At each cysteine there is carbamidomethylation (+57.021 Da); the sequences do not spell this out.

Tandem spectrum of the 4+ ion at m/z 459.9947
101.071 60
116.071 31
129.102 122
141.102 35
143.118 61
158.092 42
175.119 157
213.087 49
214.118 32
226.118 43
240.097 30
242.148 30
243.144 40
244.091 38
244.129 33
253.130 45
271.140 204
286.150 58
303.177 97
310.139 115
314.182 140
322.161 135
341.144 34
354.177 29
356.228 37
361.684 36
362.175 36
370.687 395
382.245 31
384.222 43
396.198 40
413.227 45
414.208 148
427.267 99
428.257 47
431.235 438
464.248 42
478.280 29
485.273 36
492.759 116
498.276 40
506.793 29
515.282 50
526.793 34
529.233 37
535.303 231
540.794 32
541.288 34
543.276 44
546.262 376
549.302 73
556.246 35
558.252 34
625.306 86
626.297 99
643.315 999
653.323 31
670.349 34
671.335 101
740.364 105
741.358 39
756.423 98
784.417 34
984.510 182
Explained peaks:
m/z 101.071: imm Q
m/z 158.092: y1-17
m/z 175.119: y1
m/z 213.087: int(PD)
m/z 242.148: int(IQ)
m/z 244.091: int(QD)
m/z 244.129: int(DK)
m/z 286.150: y2-17
m/z 303.177: y2
m/z 310.139: int(PPD)
m/z 314.182: b2
m/z 322.161: y5^2
m/z 341.144: int(PDQ)
m/z 356.228: int(K[GG]I)
m/z 361.684: y6-18^2
m/z 362.175: y6-17^2
m/z 370.687: y6^2
m/z 413.227: y3-18
m/z 414.208: y3-17
m/z 427.267: b3
m/z 431.235: y3
m/z 464.248: b7^2
m/z 485.273: int(IQDK)
m/z 492.759: b8^2
m/z 529.233: y4-17
m/z 546.262: y4
m/z 549.302: b9^2
m/z 625.306: y5-18
m/z 643.315: y5
m/z 653.323: b5-17
m/z 670.349: b5
m/z 740.364: y6
m/z 984.510: b8
Best hit: AK[GG]IQDKEGIPPDQQR, probability 0.99
Mass error: +0.4 ppm
Explained intensity: 71%
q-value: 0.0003
Residues the ladder does not order: A1-K2, Q4-D5, K6-E7

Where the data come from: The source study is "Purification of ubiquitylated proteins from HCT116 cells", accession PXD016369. Sample: Homo sapiens. Experimental condition: strain: HCT116; material: cells; health: colon carcinoma; treatment: untreated; dose: 0 M; time: 0 min; extract: di-Gly peptide enrichment of TUBE-captured ubiquitylated proteins. The digest was prepared with trypsin. Note that the instrument was Q Exactive.